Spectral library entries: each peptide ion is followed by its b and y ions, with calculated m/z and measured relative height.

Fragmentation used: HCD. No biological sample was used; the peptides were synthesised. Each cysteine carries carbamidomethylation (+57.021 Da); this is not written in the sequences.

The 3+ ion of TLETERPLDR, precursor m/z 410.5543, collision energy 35
508.262, 100 y8^2
175.119, 77 y1
564.804, 29 y9^2
443.741, 26 y7^2
500.283, 23 y4
215.139, 13 b2
328.696, 11 y5^2
393.217, 5 y6^2

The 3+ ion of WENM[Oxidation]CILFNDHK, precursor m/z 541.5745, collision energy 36
660.310, 100 y5
773.394, 96 y6
284.172, 74 y2
513.242, 37 y4
577.208, 26 b4
430.172, 22 b3
399.199, 16 y3
737.238, 13 b5
886.478, 11 y7
147.113, 11 y1
316.129, 11 b2
1046.509, 9 y8
387.201, 4 y6^2
330.659, 4 y5^2

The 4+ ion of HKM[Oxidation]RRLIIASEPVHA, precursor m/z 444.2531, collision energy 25
423.235, 100 y4
676.385, 78 b11^2
611.864, 52 b10^2
227.114, 50 y2
568.348, 42 b9^2
379.234, 40 b9^3
603.354, 39 y11^2
451.259, 38 b11^3
212.121, 33 y4^2
532.829, 25 b8^2
408.245, 25 b10^3
355.555, 16 b8^3
639.310, 15 y6
476.287, 9 b7^2
402.572, 7 y11^3
552.278, 7 y5
546.315, 7 y14^3
483.610, 6 b12^3
326.182, 6 y3
710.347, 4 y7
317.860, 3 b7^3
320.158, 3 y6^2
724.911, 3 b12^2
516.633, 2 b13^3
562.319, 2 b14^3
285.152, 1 b4^2

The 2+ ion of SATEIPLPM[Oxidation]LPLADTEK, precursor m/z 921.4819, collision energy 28
1340.713, 100 y12
389.167, 71 b4
1130.576, 40 y10
565.792, 37 y10^2
670.860, 25 y12^2
502.251, 20 b5
773.404, 18 y7
260.124, 8 b3
727.402, 7 y13^2
599.304, 6 b6
886.488, 6 y8
1243.660, 5 y11
712.388, 4 b7
159.076, 3 b2
147.113, 3 y1
492.230, 2 y4

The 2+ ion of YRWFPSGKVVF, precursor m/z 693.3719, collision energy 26
561.298, 100 b9^2
610.832, 81 b10^2
653.319, 33 b4
1022.521, 21 b8
265.155, 14 y2
894.426, 13 b7
166.086, 13 y1
511.764, 13 b8^2
1121.589, 12 b9
837.404, 11 b6
733.424, 6 y7
320.172, 4 b2
750.372, 2 b5

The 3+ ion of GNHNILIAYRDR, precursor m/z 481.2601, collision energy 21
567.325, 100 y9^2
635.854, 63 y10^2
510.303, 22 y8^2
634.331, 21 b11^2
175.119, 16 y1
309.131, 13 b3
453.761, 13 y7^2
172.072, 9 b2
423.173, 8 b4
649.342, 6 b6
536.258, 5 b5
397.219, 4 y6^2
680.347, 2 y5
290.146, 1 y2
340.677, 1 y5^2
305.159, 1 y4^2

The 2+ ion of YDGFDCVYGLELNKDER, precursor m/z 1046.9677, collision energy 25
907.923, 100 y15^2
304.162, 88 y2
1073.559, 71 y9
1236.622, 69 y10
748.364, 33 y12^2
903.453, 30 y7
1789.774, 23 b15
774.410, 23 y6
857.313, 17 b7
598.214, 16 b5
661.326, 16 y5
419.188, 15 y3
1495.721, 13 y12
805.878, 13 y13^2
175.119, 13 y1
1335.690, 12 y11
1016.537, 12 y8
1020.377, 11 b8
965.436, 10 y16^2
1610.748, 9 y13
547.283, 8 y4
336.119, 8 b3
758.245, 8 b6
879.412, 7 y14^2
279.098, 7 b2
1190.482, 6 b10
1319.525, 5 b11
1077.398, 3 b9
1432.609, 3 b12
483.187, 3 b4
1918.816, 2 b16
618.815, 2 y10^2
1546.652, 1 b13
1814.838, 1 y15
1674.747, 1 b14
668.349, 1 y11^2

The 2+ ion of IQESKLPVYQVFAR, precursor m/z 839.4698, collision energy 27
979.536, 100 y8
699.404, 38 b6
1092.620, 29 y9
242.150, 13 b2
586.320, 11 b5
371.193, 11 b3
1436.790, 9 y12
718.898, 9 y12^2
783.415, 8 y6
782.928, 8 y13^2
654.377, 7 y11^2
1307.747, 7 y11
458.225, 6 b4
1220.715, 6 y10
620.352, 2 y5
393.224, 2 y3
882.483, 2 y7
610.861, 2 y10^2
492.293, 2 y4
895.525, 1 b8
175.119, 1 y1
246.156, 1 y2
546.814, 1 y9^2
1058.588, 1 b9

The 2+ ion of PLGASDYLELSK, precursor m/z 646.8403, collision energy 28
1082.536, 100 y10
211.144, 59 b2
1195.620, 27 y11
954.478, 23 y8
268.166, 19 b3
339.203, 18 b4
234.145, 15 y2
752.419, 11 y6
347.229, 11 y3
147.113, 10 y1
598.314, 10 y11^2
1025.515, 10 y9
476.271, 9 y4
867.446, 8 y7
541.262, 7 b6
946.452, 6 b9
1059.536, 5 b10
426.235, 5 b5
589.356, 4 y5
817.409, 4 b8
704.325, 3 b7
1146.568, 2 b11

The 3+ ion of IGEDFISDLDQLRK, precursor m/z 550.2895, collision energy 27
768.389, 100 y13^2
739.878, 23 y12^2
675.357, 16 y11^2
617.843, 10 y10^2
171.113, 9 b2
544.309, 7 y9^2
974.527, 6 y8
487.767, 6 y8^2
772.468, 3 y6
659.383, 3 y5
562.251, 3 b5
386.737, 2 y6^2
300.155, 2 b3
887.495, 2 y7
415.182, 2 b4
1087.611, 1 y9
877.394, 1 b8
147.113, 1 y1
303.214, 1 y2
444.251, 1 y7^2
272.682, 1 y4^2
416.298, 1 y3
330.195, 1 y5^2
751.878, 1 b13^2
1349.706, 1 y11
1105.505, 1 b10
1233.563, 1 b11
990.478, 1 b9

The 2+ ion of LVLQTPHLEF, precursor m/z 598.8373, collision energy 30
213.160, 100 b2
984.515, 73 y8
642.325, 57 y5
743.372, 36 y6
545.272, 24 y4
871.431, 21 y7
166.086, 18 y1
492.761, 10 y8^2
326.244, 9 b3
1083.583, 9 y9
436.219, 3 y7^2
789.462, 3 b7
454.302, 2 b4
902.546, 1 b8
295.129, 1 y2
1031.588, 1 b9
555.350, 1 b5
516.298, 1 b9^2

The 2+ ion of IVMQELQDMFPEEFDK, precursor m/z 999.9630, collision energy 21
764.337, 100 y12^2
764.346, 100 y6
893.887, 38 y14^2
1235.580, 36 b10
911.415, 33 y7
1157.482, 23 y9
1285.541, 22 y10
601.301, 20 b5
1088.511, 19 b9
714.385, 17 b6
842.444, 15 b7
409.208, 14 y3
1398.625, 13 y11
828.367, 12 y13^2
957.471, 11 b8
1042.455, 11 y8
213.160, 9 b2
472.259, 8 b4
262.140, 8 y2
1527.667, 6 y12
538.251, 6 y4
344.200, 3 b3
147.113, 3 y1
667.293, 2 y5
943.421, 2 y15^2
1590.718, 2 b13
1655.726, 2 y13
1461.675, 1 b12
1786.766, 1 y14